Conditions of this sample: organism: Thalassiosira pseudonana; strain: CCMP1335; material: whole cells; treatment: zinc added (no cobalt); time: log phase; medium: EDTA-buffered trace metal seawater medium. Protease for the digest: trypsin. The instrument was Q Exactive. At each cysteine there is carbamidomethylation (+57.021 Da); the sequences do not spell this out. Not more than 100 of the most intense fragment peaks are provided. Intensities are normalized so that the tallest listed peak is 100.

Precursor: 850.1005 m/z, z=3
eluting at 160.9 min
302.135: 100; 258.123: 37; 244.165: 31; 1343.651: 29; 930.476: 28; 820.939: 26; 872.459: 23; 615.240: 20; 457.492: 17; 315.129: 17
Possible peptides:
- SDVIYTQTPGGSTVLEKDWLNPK - about even, 60%
- none of these - about even, 40%
Peak assignments: 302.135 [b3], 244.165 [y2], 820.939 [y15²⁺]